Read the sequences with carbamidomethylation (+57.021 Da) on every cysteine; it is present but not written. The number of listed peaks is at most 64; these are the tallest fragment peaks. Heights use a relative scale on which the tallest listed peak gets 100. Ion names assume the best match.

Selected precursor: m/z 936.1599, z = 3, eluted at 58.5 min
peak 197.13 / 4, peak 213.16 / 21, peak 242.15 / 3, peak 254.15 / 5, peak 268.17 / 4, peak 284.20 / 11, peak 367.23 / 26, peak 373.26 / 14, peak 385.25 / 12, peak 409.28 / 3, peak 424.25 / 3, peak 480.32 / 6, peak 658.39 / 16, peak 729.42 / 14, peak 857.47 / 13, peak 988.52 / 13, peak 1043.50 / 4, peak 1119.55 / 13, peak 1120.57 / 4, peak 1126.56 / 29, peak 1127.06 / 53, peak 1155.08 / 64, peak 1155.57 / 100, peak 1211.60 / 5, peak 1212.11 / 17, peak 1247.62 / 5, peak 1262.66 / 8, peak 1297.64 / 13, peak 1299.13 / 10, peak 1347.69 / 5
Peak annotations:
  213.16 b2
  242.15 internal LQ
  268.17 internal IGP
  284.20 b3
  367.23 b4-H2O
  373.26 y3
  385.25 b4
  480.32 b5-H2O
  658.39 y6
  729.42 y7
  857.47 y8
  988.52 y9
  1119.55 y10
  1126.56 y21^2
  1127.06 y21^2 iso1
  1155.08 y22^2
  1211.60 y23^2
  1247.62 y11
  1297.64 y25^2
Interpretation: IVATIGPASSSPETLLQMMQAGLDVVR + a sodium ion in place of a proton (+21.982 Da) (site open)
Confidence: 0.40
Runners-up: nothing close

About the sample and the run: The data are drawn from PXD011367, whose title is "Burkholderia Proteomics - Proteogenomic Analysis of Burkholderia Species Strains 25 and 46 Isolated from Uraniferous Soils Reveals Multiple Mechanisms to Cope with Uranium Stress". Organism: Burkholderia sp. H5.7(2011). Recorded for this sample: strain: SRS-46; genome: SAMN08567954; material: cells; treatment: untreated (no uranium); dose: 0 µM uranium; time: 1 day; medium: 4 M medium with 0.04% yeast extract. The proteins underwent trypsin digestion. MS/MS acquired on Q Exactive.